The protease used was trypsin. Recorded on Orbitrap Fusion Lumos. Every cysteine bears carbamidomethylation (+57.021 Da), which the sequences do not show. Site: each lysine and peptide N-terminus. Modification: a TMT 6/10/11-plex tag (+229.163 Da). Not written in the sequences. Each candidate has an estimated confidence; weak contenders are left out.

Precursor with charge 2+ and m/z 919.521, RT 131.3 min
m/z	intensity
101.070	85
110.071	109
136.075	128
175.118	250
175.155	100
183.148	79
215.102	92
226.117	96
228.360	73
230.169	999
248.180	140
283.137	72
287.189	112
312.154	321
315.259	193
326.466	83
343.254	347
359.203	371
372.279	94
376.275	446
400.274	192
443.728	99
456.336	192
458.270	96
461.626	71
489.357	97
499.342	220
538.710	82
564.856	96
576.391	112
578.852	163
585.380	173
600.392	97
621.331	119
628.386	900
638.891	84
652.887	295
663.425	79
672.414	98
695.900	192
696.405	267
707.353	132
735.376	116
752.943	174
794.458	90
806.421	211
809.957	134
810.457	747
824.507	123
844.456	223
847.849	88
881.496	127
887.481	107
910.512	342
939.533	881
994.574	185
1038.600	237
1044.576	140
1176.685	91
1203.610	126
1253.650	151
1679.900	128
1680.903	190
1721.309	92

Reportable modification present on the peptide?
Negative.

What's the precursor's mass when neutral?
Taking the proton mass 1.00728 off the m/z and then multiplying by 2 gives 1837.027 Da.

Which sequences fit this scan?
- LLESGDLSMSSIK, 99%

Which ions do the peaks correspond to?
y1 +K 376.275 | y2 +I 489.357 | y3 +S 576.391 | y4 +S 663.425 | y5 +M 794.458 | y6 +S 881.496 | y7 +L 994.574 | y10 +SGD 1253.650 | b1 +L 343.254 | b2 +L 456.336 | b3 +E 585.380 | b4 +S 672.414 | b6 +GD 844.456 | b8 +LS 1044.576 | b7-H2O 939.533 | a1 315.259 | p-H2O^2+ 910.512 | intact tag 230.169

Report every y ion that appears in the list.
y1, y2, y3, y4, y5, y6, y7 and y10.

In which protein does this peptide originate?
AP-3 complex subunit delta domain-containing protein (AP3D1, A0ABI8AS10), residues 1124 to 1136.